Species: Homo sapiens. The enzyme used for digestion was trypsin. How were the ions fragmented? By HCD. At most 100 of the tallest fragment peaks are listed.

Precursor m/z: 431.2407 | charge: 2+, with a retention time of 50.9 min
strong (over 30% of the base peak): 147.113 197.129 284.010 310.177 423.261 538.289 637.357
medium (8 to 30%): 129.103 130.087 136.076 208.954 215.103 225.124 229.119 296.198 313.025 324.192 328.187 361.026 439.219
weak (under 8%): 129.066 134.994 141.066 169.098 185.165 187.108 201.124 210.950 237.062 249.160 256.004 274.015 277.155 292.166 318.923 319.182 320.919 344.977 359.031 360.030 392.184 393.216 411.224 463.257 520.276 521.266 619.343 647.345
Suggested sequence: [Gln->pyro-Glu]-QLVDLYK
ID confidence: 99%
Runners-up: none in contention
Formula: C41H64N8O12
Theoretical neutral mass: 860.4644 Da
Precursor error: +2.9 ppm
Matched intensity: 80%
Bond coverage: 5 of 6
From protein: Interleukin-12 receptor subunit beta-2 (IL12RB2, Q99665)
Residues: 762-768
Precursor neutral mass: 860.467 Da
Identified fragments:
  147.113 y1
  310.177 y2
  423.261 y3
  538.289 y4
  637.357 y5
  319.182 y5^2
  225.124 b2
  324.192 b3
  439.219 b4
  129.103 y1-H2O
  130.087 y1-NH3
  292.166 y2-H2O
  520.276 y4-H2O
  521.266 y4-NH3
  619.343 y5-H2O
  197.129 a2
  296.198 a3
  411.224 a4
  187.108 int(VD-CO)
  201.124 int(DL-CO)
  215.103 int(VD)
  229.119 int(DL)
  249.160 int(LY-CO)
  277.155 int(LY)
  328.187 int(LVD)
  392.184 int(DLY)
  136.076 immonium Y